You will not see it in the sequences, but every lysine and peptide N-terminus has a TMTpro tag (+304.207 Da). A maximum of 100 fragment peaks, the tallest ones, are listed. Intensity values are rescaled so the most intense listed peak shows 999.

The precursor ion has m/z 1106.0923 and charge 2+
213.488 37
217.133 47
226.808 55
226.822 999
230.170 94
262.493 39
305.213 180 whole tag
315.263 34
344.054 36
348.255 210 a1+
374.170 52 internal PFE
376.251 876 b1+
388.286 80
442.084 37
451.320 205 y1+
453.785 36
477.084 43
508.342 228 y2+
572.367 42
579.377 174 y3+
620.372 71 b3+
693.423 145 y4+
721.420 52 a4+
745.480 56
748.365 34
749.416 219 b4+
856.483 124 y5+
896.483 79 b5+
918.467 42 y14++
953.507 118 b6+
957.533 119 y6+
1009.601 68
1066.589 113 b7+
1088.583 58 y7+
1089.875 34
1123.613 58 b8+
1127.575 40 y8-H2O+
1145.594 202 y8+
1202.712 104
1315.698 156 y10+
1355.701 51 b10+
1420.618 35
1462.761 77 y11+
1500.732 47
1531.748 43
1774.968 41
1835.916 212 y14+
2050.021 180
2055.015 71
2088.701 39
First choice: APFEFGLGMTYNAGK 0.99
Mods: only the fixed ones; Molecular formula: C90[13C]14H157N19[15N]4O27S; Calculated monoisotopic mass: 2210.1691 Da; Precursor error: +0.4 ppm; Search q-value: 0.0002; Protein: Alginate export domain-containing protein (Bd3348, Q6MI29)

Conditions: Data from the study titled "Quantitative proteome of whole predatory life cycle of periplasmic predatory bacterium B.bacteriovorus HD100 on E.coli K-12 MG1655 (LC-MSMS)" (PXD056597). This one is from Bdellovibrio bacteriovorus HD100. Sample conditions: strain: HD100 and K-12 MG1655; material: cell pellet; genotype: wild type; medium: Ca/HEPES buffer. Peptides were generated by digestion with trypsin. Acquired on Orbitrap Fusion Lumos.